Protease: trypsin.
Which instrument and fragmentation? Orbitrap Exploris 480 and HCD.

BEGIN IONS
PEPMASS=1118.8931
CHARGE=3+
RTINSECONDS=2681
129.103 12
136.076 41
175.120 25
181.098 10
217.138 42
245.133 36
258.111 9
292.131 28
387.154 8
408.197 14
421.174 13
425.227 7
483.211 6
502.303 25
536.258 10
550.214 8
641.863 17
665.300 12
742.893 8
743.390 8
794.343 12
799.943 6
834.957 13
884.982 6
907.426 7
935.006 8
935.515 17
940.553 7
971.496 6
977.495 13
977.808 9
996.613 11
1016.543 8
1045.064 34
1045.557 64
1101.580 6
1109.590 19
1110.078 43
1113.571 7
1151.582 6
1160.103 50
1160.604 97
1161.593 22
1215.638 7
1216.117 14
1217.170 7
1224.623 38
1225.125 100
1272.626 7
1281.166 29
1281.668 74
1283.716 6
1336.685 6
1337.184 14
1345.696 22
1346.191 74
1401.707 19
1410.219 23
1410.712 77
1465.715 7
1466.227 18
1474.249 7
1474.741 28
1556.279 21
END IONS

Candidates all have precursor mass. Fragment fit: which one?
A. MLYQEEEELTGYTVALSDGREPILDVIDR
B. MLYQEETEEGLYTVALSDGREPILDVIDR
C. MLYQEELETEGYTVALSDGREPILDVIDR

MLYQEELETEGYTVALSDGREPILDVIDR, labeled C.

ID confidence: 99%
Ions assigned: {"1225.125": "y22 2+ iso1", "1160.604": "y21 2+ iso1", "1281.668": "y23 2+ iso1", "1160.103": "y21 2+", "217.138": "a2", "136.076": "imm(Y)", "1224.623": "y22 2+", "245.133": "b2", "1045.064": "y19 2+", "1281.166": "y23 2+", "292.131": "int YQ", "502.303": "y4", "175.120": "y1", "1410.219": "y25 2+", "1345.696": "y24 2+", "1401.707": "y25-NH3 2+", "1109.590": "y20 2+", "1466.227": "y26-NH3 2+ iso1", "641.863": "y11 2+", "935.515": "y17 2+ iso1", "408.197": "b3", "1216.117": "y22-NH3 2+", "1337.184": "y24-NH3 2+", "421.174": "int YQE", "834.957": "y15 2+", "794.343": "b6", "665.300": "b5", "536.258": "b4", "258.111": "int QE", "935.006": "y17 2+", "387.154": "int QEE", "1016.543": "y18 2+", "743.390": "y13 2+ iso1", "742.893": "y13 2+", "550.214": "int YQEE", "907.426": "b7", "1465.715": "y26-NH3 2+", "940.553": "y8", "1474.249": "y26 2+", "1151.582": "y21-NH3 2+", "1336.685": "y24-H2O 2+"}